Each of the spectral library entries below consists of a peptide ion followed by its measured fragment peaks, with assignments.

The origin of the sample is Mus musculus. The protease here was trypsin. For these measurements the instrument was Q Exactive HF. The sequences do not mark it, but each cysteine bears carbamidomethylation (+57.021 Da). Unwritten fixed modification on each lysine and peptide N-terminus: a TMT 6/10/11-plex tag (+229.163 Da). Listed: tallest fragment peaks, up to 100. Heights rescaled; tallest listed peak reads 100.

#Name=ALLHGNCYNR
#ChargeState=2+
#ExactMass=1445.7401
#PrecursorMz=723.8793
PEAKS
110.072[43%] "imm. H"; 112.087[7%] "imm. R-NH3"; 113.072[3%]; 116.071[3%]
133.043[6%] "imm. C(cam)"; 136.076[9%] "imm. Y"; 155.126[4%]; 156.123[3%]
157.133[3%]; 158.093[8%] "y1-NH3"; 158.130[2%]; 158.137[3%]
159.133[3%]; 173.150[5%]; 175.119[28%] "y1"; 175.157[5%]
176.160[6%]; 186.153[4%]; 188.160[11%]; 195.087[5%] "int. HG"
229.167[3%]; 230.170[100%] "cleaved tag"; 247.197[5%]; 248.181[3%]
251.151[4%] "int. LH"; 255.109[3%]; 272.136[11%] "y2-NH3"; 273.213[28%] "a1"
275.081[3%] "int. NC"; 289.162[5%] "y2"; 291.121[4%]; 296.106[5%] "int. CY-CO"
300.205[2%]; 301.207[60%] "b1"; 309.131[5%] "int. HGN"; 324.101[3%] "int. CY"
332.103[8%] "int. GNC"; 332.722[9%]; 339.234[3%]; 359.137[2%]
361.231[9%] "b5 2+"; 364.234[3%] "int. LLH"; 367.230[3%]; 376.276[6%]
386.297[16%] "a2"; 404.255[5%]; 414.292[56%] "b2"; 418.253[12%] "b6 2+"
426.766[2%]; 435.197[2%] "y3-NH3"; 438.145[4%] "int. NCY"; 452.226[5%] "y3"
452.765[5%]; 460.694[4%] "y7 2+"; 469.162[4%] "int. HGNC"; 484.271[12%]
498.269[6%] "b7 2+"; 499.380[10%] "a3"; 507.309[4%]; 522.327[9%]
527.376[47%] "b3"; 545.329[4%]; 565.802[2%]; 572.397[4%]
604.231[2%]; 610.345[3%]; 612.256[4%] "y4"; 632.226[3%]
636.440[7%] "a4"; 642.346[3%]; 664.435[12%] "b4"; 696.494[3%]
709.273[6%] "y5-NH3"; 715.368[5%] "parent-NH3 2+"; 721.457[4%] "b5"; 726.301[4%] "y5"
729.244[3%]; 746.263[6%]; 766.295[5%] "y6-NH3"; 783.322[25%] "y6"
835.502[4%] "b6"; 837.570[3%]; 860.349[5%]; 886.327[4%]
903.356[8%] "y7-NH3"; 920.381[27%] "y7"; 972.453[3%]; 1016.445[3%] "y8-NH3"
1033.464[17%] "y8"; 1146.547[12%] "y9"; 1217.591[8%]; 1271.593[5%]
1272.599[7%]; 1275.602[4%]; 1288.621[12%]; 1288.785[6%]
1289.620[27%]; 1289.787[10%]; 1292.628[16%]; 1292.796[9%]
Probability: 99%

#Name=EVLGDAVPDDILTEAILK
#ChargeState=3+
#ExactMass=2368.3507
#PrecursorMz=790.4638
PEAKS
102.055[2%] "imm. E"; 120.081[1%]; 141.102[1%]; 157.134[1%]
173.150[1%]; 175.119[1%]; 176.160[1%]; 185.092[5%] "int. PD-CO"
187.144[1%] "int. LT-CO"; 188.160[1%]; 197.129[5%] "int. VP"; 201.087[2%] "int. EA"
201.123[3%] "int. DI-CO"; 203.103[4%] "int. TE-CO"; 213.087[14%] "int. PD"; 215.139[3%] "int. LT"
229.119[2%] "int. DI"; 230.171[24%] "cleaved tag"; 231.098[8%] "int. TE"; 241.082[1%]
248.181[2%]; 256.130[4%]; 284.125[4%] "int. TEA-H2O"; 286.141[1%] "int. LGD"
300.119[1%]; 302.135[7%] "int. TEA"; 310.213[2%]; 326.171[3%]
327.131[1%]; 328.114[92%] "int. PDD"; 331.217[3%] "a1"; 331.254[1%]
344.146[1%] "int. DDI"; 359.213[11%] "b1"; 359.250[2%] "y1-NH3"; 369.214[2%]
375.273[2%]; 376.276[68%] "y1"; 386.260[1%]; 394.126[1%]
395.193[4%]; 397.209[3%]; 407.729[1%]; 413.203[23%]
415.219[3%] "int. LTEA"; 423.187[1%]; 427.183[2%] "int. VPDD"; 430.288[3%] "a2"
441.198[16%] "int. PDDI"; 458.282[15%] "b2"; 473.328[1%]; 479.215[1%]
488.357[2%]; 489.360[70%] "y2"; 507.209[1%]; 508.279[1%]
524.235[3%]; 526.288[5%]; 531.261[2%]; 543.372[1%] "a3"
554.283[3%] "int. PDDIL"; 571.366[14%] "b3"; 588.430[1%]; 602.445[29%] "y3"
628.387[8%] "b4"; 637.320[5%]; 645.415[2%]; 671.427[2%]
673.482[23%] "y4"; 703.348[2%]; 718.384[2%]; 727.456[2%]
735.500[2%]; 742.414[2%]; 743.415[70%] "b5"; 772.469[2%]
784.514[2%] "y5-H2O"; 786.457[5%] "a6"; 798.498[2%]; 802.525[9%] "y5"
813.452[1%]; 814.452[83%] "b6"; 843.507[1%]; 867.515[1%]
885.525[11%] "a7"; 895.512[2%] "b7-H2O"; 903.573[15%] "y6"; 912.518[2%]
913.521[100%] "b7"; 915.428[1%]; 927.535[2%]; 998.645[1%] "y7-H2O"
1016.658[5%] "y7"; 1029.469[3%]; 1125.609[2%] "b9"; 1142.555[2%]
1240.628[19%] "b10"; 1353.713[3%] "b11"
Probability: 99%

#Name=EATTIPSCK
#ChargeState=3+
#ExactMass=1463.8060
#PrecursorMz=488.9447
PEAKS
102.056[6%] "imm. E"; 105.066[4%]; 110.072[59%]; 112.087[4%]
116.017[2%]; 116.071[8%]; 120.081[8%]; 133.043[9%] "imm. C(cam)"
139.087[4%]; 156.113[2%]; 157.098[25%] "int. PS-CO"; 158.093[9%]
159.092[2%]; 167.082[5%] "int. PS-H2O"; 167.093[4%]; 173.150[6%]
175.119[27%]; 175.157[2%]; 176.160[6%]; 185.092[14%] "int. PS"
186.153[3%]; 188.160[6%]; 195.088[2%]; 199.108[2%]
202.072[2%]; 214.680[2%]; 215.139[2%] "int. TI"; 227.103[3%]
230.066[4%]; 230.171[83%] "cleaved tag"; 232.112[2%]; 248.181[3%]
262.184[3%]; 268.657[3%] "y2 2+"; 287.191[3%]; 298.667[5%]
301.208[2%]; 302.563[2%]; 303.224[7%]; 307.671[4%]
312.173[2%] "y3 2+"; 327.112[4%]; 331.218[32%] "a1"; 345.197[2%]
358.144[2%]; 359.213[41%] "b1"; 360.700[13%] "y4 2+"; 361.199[15%]
376.276[61%] "y1"; 387.098[3%]; 400.276[4%]; 402.256[13%] "a2"
414.246[4%]; 430.251[45%] "b2"; 433.298[3%]; 434.219[8%]
450.293[6%]; 478.287[17%]; 487.273[14%]; 487.310[3%]
503.304[13%] "a3"; 505.320[8%]; 513.288[30%] "b3-H2O"; 530.295[2%]
531.299[77%] "b3"; 535.304[4%]; 536.308[56%] "y2"; 544.293[4%]
549.244[4%]; 557.315[8%]; 560.326[7%]; 563.377[4%]
570.307[11%]; 586.339[3%]; 588.318[34%]; 591.372[7%]
596.325[11%]; 604.353[37%] "a4"; 614.336[64%] "b4-H2O"; 616.310[7%]
622.337[5%]; 623.340[100%] "y3"; 631.346[2%]; 632.347[86%] "b4"
633.332[16%]; 634.317[2%]; 634.360[3%]; 646.345[7%]
648.393[11%]; 678.289[8%]; 689.357[6%]; 702.383[5%] "y4-H2O"
717.438[10%] "a5"; 720.393[49%] "y4"; 722.390[4%]; 727.419[5%] "b5-H2O"
745.424[6%] "b5"; 818.426[2%]; 819.426[4%]; 821.436[4%]
Probability: 99%

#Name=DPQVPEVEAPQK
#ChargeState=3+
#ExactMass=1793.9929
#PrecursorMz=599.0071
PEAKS
101.071[4%] "imm. Q"; 102.055[9%] "imm. E"; 110.072[47%]; 115.087[8%]
116.071[2%]; 120.081[5%]; 136.076[14%]; 141.102[3%]
155.082[6%]; 157.133[3%]; 169.134[3%] "int. VP-CO"; 173.150[6%]
175.119[11%]; 175.156[3%]; 176.160[7%]; 181.097[3%]
183.113[4%]; 186.153[4%]; 188.160[7%]; 195.113[3%]
197.129[4%] "int. VP"; 198.124[3%] "int. PQ-CO"; 199.108[22%] "int. PE-CO"; 200.642[8%]
201.124[5%] "int. EV-CO"; 212.103[3%]; 214.171[3%]; 226.119[11%] "int. PQ"
227.103[57%] "int. PE"; 229.119[7%] "int. EV"; 229.167[3%]; 230.170[100%] "cleaved tag"
237.168[3%]; 248.181[7%]; 273.212[7%]; 280.166[3%]
285.658[2%]; 287.192[3%]; 292.684[4%] "y3-NH3 2+"; 298.177[4%]
301.197[18%] "y3 2+"; 301.243[2%]; 313.244[3%]; 315.259[4%]
325.187[3%] "int. PQV"; 326.171[16%] "int. VPE"; 329.238[4%]; 331.218[9%]
337.187[2%]; 343.255[4%]; 345.197[47%] "b1"; 376.276[86%] "y1"
382.219[5%]; 386.260[5%]; 393.232[3%]; 400.276[3%]
427.219[3%]; 442.250[7%] "b2"; 447.313[6%]; 455.214[7%] "int. PEVE"
455.318[4%]; 459.276[13%]; 472.297[10%]; 473.330[17%]
475.345[3%]; 477.323[5%]; 486.324[3%] "y2-H2O"; 487.308[15%] "y2-NH3"
490.320[3%]; 501.325[3%]; 504.335[33%] "y2"; 516.306[3%]
522.276[6%]; 529.318[6%]; 538.355[7%]; 539.344[2%]
542.315[26%] "a3"; 544.367[5%]; 545.313[3%]; 548.361[4%]
562.376[3%]; 570.309[86%] "b3"; 581.362[3%]; 601.388[68%] "y3"
609.356[11%]; 610.370[3%]; 635.361[2%]; 641.383[38%] "a4"
669.378[64%] "b4"; 672.426[12%] "y4"; 715.437[3%]; 720.411[4%]
722.393[3%]; 783.455[2%] "y5-H2O"; 801.468[5%] "y5"; 867.476[6%] "a6"
895.473[22%] "b6"; 1038.604[3%]; 1039.603[6%]; 1040.609[6%]
Probability: 99%

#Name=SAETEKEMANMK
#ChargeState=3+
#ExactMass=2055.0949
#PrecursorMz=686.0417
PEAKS
101.071[2%]; 102.056[2%] "imm. E"; 110.072[2%]; 120.081[2%]
133.546[2%]; 139.594[1%]; 155.127[2%]; 156.123[4%]
158.129[1%]; 173.150[13%]; 175.119[3%]; 175.156[4%]
176.160[5%]; 186.153[12%]; 188.160[11%]; 194.680[2%]
214.394[6%]; 214.405[2%]; 229.168[2%]; 230.171[100%] "cleaved tag"
248.181[2%]; 273.213[2%]; 287.193[2%]; 289.208[6%] "a1"
301.150[1%]; 313.244[2%]; 317.203[11%] "b1"; 343.255[2%]
358.228[2%]; 360.245[6%] "a2"; 376.276[24%] "y1"; 388.239[9%] "b2"
408.725[1%]; 473.330[2%]; 480.315[2%]; 489.287[6%] "a3"
504.298[1%]; 507.316[12%] "y2"; 517.283[14%] "b3"; 524.430[1%]
531.085[1%]; 534.345[2%]; 538.280[1%]; 538.824[2%]
552.819[2%] "b6 2+"; 587.325[3%]; 590.338[1%] "a4"; 600.321[3%] "b4-H2O"
603.343[7%]; 604.337[2%] "y3-NH3"; 617.341[16%] "b7 2+"; 618.332[9%] "b4"
621.360[11%] "y3"; 655.373[6%] "y7 2+"; 668.863[2%]; 680.699[2%]
682.861[8%] "b8 2+"; 692.399[12%] "y4"; 704.382[2%]; 718.380[6%] "b9 2+"
747.375[11%] "b5"; 752.893[2%]; 761.407[3%] "y9-H2O 2+"; 764.402[3%]
770.418[5%] "y9 2+"; 775.398[13%] "b10 2+"; 823.440[11%] "y5"; 834.935[2%] "y10 2+"
840.924[2%] "b11 2+"; 849.932[2%]; 870.459[2%] "y11 2+"; 913.971[3%]
920.505[2%]; 928.492[1%]; 933.989[1%]; 935.463[1%] "y6-NH3"
940.983[3%]; 941.482[5%]; 941.989[9%]; 948.981[2%]
949.497[7%]; 949.993[15%]; 950.498[21%]; 952.483[12%] "y6"
954.014[1%]; 999.895[1%]; 1075.553[2%]; 1077.552[2%]
1078.553[7%]; 1207.592[2%]; 1209.595[2%]; 1233.673[2%] "b7"
1280.634[2%]; 1393.664[2%]; 1395.678[2%]; 1739.854[1%]
1741.853[5%]; 1743.854[3%]; 1745.869[7%]; 1747.859[8%]
Probability: 99%